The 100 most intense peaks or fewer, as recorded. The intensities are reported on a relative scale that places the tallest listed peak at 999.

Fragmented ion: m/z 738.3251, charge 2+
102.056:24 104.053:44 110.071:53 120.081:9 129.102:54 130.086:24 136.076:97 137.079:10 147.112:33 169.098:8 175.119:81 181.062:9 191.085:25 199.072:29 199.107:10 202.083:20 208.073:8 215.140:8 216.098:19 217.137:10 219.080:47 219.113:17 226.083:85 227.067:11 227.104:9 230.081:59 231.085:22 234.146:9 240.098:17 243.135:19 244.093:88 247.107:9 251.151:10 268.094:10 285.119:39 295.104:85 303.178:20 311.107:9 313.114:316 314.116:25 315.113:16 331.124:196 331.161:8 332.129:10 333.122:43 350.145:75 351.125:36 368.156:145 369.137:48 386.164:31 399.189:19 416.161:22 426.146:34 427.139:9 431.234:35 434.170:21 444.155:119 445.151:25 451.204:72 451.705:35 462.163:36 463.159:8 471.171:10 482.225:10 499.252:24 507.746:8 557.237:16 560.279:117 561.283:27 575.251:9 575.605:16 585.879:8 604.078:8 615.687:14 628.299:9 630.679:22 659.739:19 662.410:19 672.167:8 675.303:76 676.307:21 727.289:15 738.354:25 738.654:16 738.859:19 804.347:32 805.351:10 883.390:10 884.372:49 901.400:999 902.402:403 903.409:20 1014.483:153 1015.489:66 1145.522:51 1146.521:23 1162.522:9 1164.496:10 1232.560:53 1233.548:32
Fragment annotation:
a1	102.056
immonium M	104.053
y1	175.119
internal-SM-CO	191.085
internal-PE-CO	199.107
internal-NS	202.083
a2	216.098
internal-SM	219.080
b2-H2O	226.083
b2-NH3	227.067
internal-PE	227.104
b2	244.093
y2	303.178
b3-H2O	313.114
b3-H2O iso1	314.116
internal-NSM-H2O	315.113
b3	331.124
b3 iso1	332.129
internal-NSM	333.122
internal-EQQ-H2O	368.156
internal-EQQ	386.164
y3	431.234
a4	434.170
b4-H2O	444.155
y7^2	451.204
y7^2 iso1	451.705
b4	462.163
internal-PEDE	471.171
y8^2	507.746
b5-H2O	557.237
y4	560.279
y4 iso1	561.283
b5	575.251
y5	675.303
y5 iso1	676.307
internal-PEDEQQ	727.289
y6	804.347
y6 iso1	805.351
y7-H2O	883.390
y7-NH3	884.372
y7	901.400
y7 iso1	902.402
y7 iso2	903.409
y8	1014.483
y8 iso1	1015.489
y9	1145.522
y9 iso1	1146.521
y10	1232.560
Ranking:
#1 ENSMLPEDEQQR | almost certain, 99%
PTMs: none | Calculated mass: 1474.6358 Da | Intensity explained: 76% | Bonds covered: 10 of 11 | Precursor neutral mass: 1474.636 Da

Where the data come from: Material from Salmonella enterica subsp. enterica serovar Cerro was analysed. Sample conditions: strain: Cerro 87; material: cell lysate pull-down; medium: LB; treatment: PT-modified DNA probe B12 pull-down. The digestion used trypsin. Data were collected on Q Exactive.